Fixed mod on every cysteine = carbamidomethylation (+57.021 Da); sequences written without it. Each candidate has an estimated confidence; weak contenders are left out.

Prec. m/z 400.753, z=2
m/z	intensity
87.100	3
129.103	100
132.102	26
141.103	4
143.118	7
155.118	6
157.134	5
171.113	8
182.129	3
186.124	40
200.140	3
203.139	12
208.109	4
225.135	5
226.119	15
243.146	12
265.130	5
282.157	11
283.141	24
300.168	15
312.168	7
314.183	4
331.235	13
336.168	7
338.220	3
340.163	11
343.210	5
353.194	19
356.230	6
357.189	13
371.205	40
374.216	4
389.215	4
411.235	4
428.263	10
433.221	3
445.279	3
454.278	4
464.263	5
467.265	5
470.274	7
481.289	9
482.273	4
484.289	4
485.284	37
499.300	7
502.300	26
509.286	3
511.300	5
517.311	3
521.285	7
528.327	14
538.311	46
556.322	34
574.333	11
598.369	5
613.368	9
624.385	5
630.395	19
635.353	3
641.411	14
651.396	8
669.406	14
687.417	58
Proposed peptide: IGKGNKAL
Conf.: 0.99
Modified residues: none; Matched intensity: 40%; Bond coverage: 7 of 7; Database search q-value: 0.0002; Taxon: Caenorhabditis elegans; Termini: one end was not made by the enzyme; Order taken from the database: none
Peaks accounted for: y1 at 132.102 | a2 at 143.118 | b2 at 171.113 | y2 at 203.139 | int(GKG) at 243.146 | int(KGN) at 300.168 | int(NKA) at 314.183 | y3 at 331.235 | b4-H2O at 338.220 | b4 at 356.230 | int(GKGN) at 357.189 | int(GNKA) at 371.205 | int(KGNK) at 428.263 | y4 at 445.279 | b5 at 470.274 | y5 at 502.300 | b6 at 598.369 | y6-NH3 at 613.368 | y6 at 630.395 | a7 at 641.411 | b7-H2O at 651.396 | b7 at 669.406 | y7 at 687.417

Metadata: Sample organism: Caenorhabditis elegans. enzyme=chymotrypsin.